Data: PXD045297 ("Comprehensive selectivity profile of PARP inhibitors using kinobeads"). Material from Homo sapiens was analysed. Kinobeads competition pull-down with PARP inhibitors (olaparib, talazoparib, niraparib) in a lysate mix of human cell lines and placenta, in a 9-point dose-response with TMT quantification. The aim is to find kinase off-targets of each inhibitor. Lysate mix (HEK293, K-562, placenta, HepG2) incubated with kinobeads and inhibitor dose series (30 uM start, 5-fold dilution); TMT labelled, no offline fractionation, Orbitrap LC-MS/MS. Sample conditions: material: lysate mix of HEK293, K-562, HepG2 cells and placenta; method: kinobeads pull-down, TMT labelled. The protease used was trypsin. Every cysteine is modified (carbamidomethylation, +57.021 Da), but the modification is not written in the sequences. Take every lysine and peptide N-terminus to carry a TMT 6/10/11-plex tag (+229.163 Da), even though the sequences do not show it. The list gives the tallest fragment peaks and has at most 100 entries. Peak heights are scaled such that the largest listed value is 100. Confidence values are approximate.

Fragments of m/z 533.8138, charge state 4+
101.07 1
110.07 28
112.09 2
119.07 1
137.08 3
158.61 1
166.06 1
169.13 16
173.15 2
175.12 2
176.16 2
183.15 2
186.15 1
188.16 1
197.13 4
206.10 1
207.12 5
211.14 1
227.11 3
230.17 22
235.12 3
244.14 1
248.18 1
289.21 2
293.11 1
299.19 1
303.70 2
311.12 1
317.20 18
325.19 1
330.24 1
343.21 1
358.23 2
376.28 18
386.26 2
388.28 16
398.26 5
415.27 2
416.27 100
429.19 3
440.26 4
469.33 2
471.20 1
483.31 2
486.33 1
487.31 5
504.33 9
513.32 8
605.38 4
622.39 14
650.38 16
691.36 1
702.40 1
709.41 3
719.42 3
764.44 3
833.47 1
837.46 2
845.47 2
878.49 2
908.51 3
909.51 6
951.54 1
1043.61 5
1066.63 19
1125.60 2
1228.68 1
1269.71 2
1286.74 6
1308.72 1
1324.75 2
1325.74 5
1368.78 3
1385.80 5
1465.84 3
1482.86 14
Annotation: 376.28 (y1+), 504.33 (y2+), 605.38 (y3+), 719.42 (y4+), 833.47 (y5+), 1043.61 (y7+), 1286.74 (y9+), 1385.80 (y10+), 1482.86 (y11+), 317.20 (b1+), 416.27 (b2+), 513.32 (b3+), 650.38 (b4+), 486.33 (y2-H2O+), 487.31 (y2-NH3+), 702.40 (y4-NH3+), 1269.71 (y9-NH3+), 1368.78 (y10-NH3+), 1465.84 (y11-NH3+), 398.26 (b2-H2O+), 289.21 (a1+), 388.28 (a2+), 622.39 (a4+), 169.13 (internal VP-CO), 183.15 (internal PL-CO), 197.13 (internal VP), 207.12 (internal PH-CO), 211.14 (internal PL), 235.12 (internal PH), 244.14 (internal SR), 325.19 (internal PLN), 343.21 (internal VSR), 440.26 (internal PVSR), 101.07 (immonium Q), 110.07 (immonium H), 112.09 (immonium R-NH3), 230.17 (intact tag)
Top candidate: SVPHPVSRPLNNTQK
Confidence: very strong
Could also be: none
Modified residues: only the fixed ones
Theoretical neutral mass: 2131.2268 Da
Precursor mass error: -0.3 ppm
Matched intensity: 79%
Protein match: Aurora kinase A (AURKA, O14965)
Protein's organism: Homo sapiens
Observed mass: 2131.226 Da
Cleavage: one end was not made by the enzyme